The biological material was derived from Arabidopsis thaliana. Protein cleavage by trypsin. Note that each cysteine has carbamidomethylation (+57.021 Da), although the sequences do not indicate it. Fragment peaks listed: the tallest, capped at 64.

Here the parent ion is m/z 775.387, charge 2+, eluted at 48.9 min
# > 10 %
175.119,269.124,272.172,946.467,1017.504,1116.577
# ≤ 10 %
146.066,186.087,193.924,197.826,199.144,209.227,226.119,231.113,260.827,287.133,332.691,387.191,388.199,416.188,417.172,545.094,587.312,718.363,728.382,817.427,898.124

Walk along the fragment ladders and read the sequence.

The precursor at m/z 775.387 with charge 2+ has a neutral mass of 1548.759 Da.

y ions read from the C-terminal end; the starting point is water plus a proton (19.018):
y1 175.119: +156.101 = R
y2 272.172: +97.053 = P
y3 387.191: +115.019 = D
y5 587.312: +200.121 = a gap that fits L/I + S, or T + V (order open)
y6 718.363: +131.051 = M
y7 817.427: +99.064 = V
y8 946.467: +129.040 = E
y9 1017.504: +71.037 = A
y10 1116.577: +99.073 = V
Gap between the last y ion and the whole peptide (MH+): 433.19 = a stretch of undetermined residues

b series | from N-terminus | start H+ (1.007):
b2 186.087: +185.080 = a gap that fits A + N, or G + Q (order open)
b3 287.133: +101.046 = T

Given the precursor mass, the b ion at 287.133 and the y ion at 1116.577 break bonds that are 147.06 apart: F

Sequence with mass gaps: <gap 185.080>TFVAEVM<gap 200.121>DPR.

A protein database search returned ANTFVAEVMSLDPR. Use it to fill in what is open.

185.080: AN, 185.080 by calculation
200.121: SL, 200.116 by calculation
Peptide mass: 1548.761 Da (calculated).

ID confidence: confident, 99%
Peak annotations:
175.119	y1
272.172	y2
387.191	y3
587.312	y5
718.363	y6
817.427	y7
946.467	y8
1017.504	y9
1116.577	y10
186.087	b2
287.133	b3
269.124	b3-H2O
416.188	b4-H2O
417.172	b4-NH3